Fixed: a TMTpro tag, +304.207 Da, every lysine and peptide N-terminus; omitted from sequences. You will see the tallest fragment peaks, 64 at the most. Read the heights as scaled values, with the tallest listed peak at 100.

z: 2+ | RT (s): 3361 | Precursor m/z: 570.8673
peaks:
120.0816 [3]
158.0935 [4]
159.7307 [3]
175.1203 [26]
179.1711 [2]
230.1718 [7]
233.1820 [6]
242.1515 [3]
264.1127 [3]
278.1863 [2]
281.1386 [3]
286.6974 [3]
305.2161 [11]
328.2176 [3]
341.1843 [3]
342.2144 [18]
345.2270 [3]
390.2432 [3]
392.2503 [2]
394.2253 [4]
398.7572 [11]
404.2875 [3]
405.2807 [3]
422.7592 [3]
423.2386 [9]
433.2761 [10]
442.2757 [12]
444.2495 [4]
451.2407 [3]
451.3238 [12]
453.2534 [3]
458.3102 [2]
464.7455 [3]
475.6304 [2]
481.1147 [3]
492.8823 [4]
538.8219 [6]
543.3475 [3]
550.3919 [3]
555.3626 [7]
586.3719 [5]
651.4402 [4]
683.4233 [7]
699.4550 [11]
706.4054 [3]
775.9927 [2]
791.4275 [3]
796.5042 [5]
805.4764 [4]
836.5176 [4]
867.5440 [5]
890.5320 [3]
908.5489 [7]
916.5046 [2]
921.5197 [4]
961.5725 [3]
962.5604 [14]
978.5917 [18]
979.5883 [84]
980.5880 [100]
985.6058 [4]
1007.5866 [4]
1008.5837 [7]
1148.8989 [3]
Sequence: HLQLAVR (99%)
Modifications: only the fixed ones | Precursor mass error: +8.8 ppm | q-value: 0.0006 | Source protein: Histone H2A type 2-B (H2ac21, Q64522) | Neutral mass: 1139.720 Da
Assignments:
175.1203,y1
442.2757,b1
699.4550,y6
305.2161,cleaved tag
398.7572,b4++
683.4233,b3
555.3626,b2
586.3719,y5
796.5042,b4
867.5440,b5
158.0935,y1-NH3
390.2432,b4-NH3++
345.2270,y3
458.3102,y4

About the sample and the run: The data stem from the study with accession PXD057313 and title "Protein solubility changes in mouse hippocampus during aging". Sampled organism(s): Mus musculus. The sample: run type: fraction series; material: hippocampus; fraction: 1. The peptides come from proteins digested with trypsin. The spectra come from Orbitrap Exploris 480, and fragmentation was by HCD.